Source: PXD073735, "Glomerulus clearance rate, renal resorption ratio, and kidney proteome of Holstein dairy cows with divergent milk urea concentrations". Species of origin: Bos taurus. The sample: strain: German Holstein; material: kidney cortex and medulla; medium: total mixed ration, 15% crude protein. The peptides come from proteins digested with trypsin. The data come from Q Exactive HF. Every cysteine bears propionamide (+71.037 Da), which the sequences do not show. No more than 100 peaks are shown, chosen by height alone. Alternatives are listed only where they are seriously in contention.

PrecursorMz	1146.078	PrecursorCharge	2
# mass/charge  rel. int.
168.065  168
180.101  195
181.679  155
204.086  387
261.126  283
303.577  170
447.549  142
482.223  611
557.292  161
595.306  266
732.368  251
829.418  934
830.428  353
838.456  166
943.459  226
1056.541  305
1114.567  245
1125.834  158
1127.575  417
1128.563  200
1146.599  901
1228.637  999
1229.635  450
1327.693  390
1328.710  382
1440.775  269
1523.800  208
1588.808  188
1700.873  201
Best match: LM(ox)NESLM(ox)LVTALNPHIGYDK, 99%
Matched intensity: 59% | Bond coverage: 11 of 19 | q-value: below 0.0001 | Protein match: Fumarate hydratase, mitochondrial (FH, Q148D3) | Taxon: Bos taurus | Neutral mass: 2290.141 Da | Order taken from the database: L1-M2, N3-M7, G17-K20
Labelled peaks: [(482.223, "y4"), (595.306, "y5"), (732.368, "y6"), (829.418, "y7"), (943.459, "y8"), (1056.541, "y9"), (1127.575, "y10"), (1228.637, "y11"), (1327.693, "y12"), (1440.775, "y13"), (261.126, "b2"), (830.428, "y7 iso1"), (1229.635, "y11 iso1")]